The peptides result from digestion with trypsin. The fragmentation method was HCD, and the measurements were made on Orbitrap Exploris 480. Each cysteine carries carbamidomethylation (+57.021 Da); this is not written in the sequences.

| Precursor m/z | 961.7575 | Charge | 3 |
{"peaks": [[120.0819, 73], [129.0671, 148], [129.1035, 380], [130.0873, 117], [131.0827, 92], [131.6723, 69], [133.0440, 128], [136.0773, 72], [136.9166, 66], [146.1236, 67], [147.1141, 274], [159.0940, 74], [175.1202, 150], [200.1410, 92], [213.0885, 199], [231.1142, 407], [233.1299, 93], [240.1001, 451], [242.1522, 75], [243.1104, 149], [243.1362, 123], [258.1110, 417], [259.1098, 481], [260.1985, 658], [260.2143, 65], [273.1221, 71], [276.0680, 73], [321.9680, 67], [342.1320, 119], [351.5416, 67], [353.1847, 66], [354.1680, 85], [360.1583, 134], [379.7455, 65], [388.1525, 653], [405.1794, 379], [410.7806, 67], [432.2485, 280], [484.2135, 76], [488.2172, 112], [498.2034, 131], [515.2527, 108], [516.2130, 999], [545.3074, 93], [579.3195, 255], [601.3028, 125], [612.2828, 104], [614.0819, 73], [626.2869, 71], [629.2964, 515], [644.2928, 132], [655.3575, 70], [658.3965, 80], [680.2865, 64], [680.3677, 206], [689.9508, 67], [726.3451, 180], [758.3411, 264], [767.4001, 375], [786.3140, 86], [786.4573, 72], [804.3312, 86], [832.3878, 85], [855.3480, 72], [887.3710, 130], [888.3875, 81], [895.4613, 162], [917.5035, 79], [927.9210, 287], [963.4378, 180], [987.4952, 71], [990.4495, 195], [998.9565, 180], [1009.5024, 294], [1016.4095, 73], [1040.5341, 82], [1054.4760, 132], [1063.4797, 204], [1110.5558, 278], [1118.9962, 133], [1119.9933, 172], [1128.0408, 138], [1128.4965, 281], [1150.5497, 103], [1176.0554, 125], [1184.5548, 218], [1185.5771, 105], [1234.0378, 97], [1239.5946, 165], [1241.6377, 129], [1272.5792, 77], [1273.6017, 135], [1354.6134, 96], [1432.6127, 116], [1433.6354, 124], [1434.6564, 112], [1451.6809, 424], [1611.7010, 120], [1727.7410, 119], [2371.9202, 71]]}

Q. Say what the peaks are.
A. 147.1141 = y1, 260.1985 = y2, 432.2485 = y4, 579.3195 = y5, 680.3677 = y6, 767.4001 = y7, 895.4613 = y8, 1009.5024 = y9, 1110.5558 = y10, 1239.5946 = y11, 1354.6134 = y12, 1451.6809 = y13, 726.3451 = y13(2+), 1611.7010 = y14, 927.9210 = y16(2+), 963.4378 = y17(2+), 998.9565 = y18(2+), 1063.4797 = y19(2+), 1184.5548 = y21(2+), 259.1098 = b2, 388.1525 = b3, 516.2130 = b4, 629.2964 = b5, 758.3411 = b6, 1272.5792 = b11, 1432.6127 = b12, 129.1035 = y1-H2O, 130.0873 = y1-NH3, 1434.6564 = y13-NH3, 855.3480 = y15-NH3(2+), 990.4495 = y18-NH3(2+), 1054.4760 = y19-H2O(2+), 1118.9962 = y20-H2O(2+), 498.2034 = b4-H2O, 231.1142 = a2, 360.1583 = a3, 488.2172 = a4, 601.3028 = a5, 200.1410 = AK internal, 213.0885 = PD internal, 240.1001 = EQ-H2O internal, 242.1522 = QL internal, 243.1104 = NQ internal, 243.1362 = LE internal, 258.1110 = EQ internal, 276.0680 = DC internal, 342.1320 = PDE internal, 405.1794 = FEQ internal, 120.0819 = imm(F), 133.0440 = imm(C(cam))

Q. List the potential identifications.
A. {"[Gln->pyro-Glu]-QFEQLEEAAKDCPDETNQSTFGDIK": 0.99}

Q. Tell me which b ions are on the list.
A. b2, b3, b4, b5, b6, b11 and b12.

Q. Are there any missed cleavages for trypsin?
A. The number of missed sites is 1: after K10.

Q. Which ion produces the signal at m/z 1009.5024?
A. m/z 1009.5024 is identified as y9, representing the last 9 residues (NQSTFGDIK), charge 1+.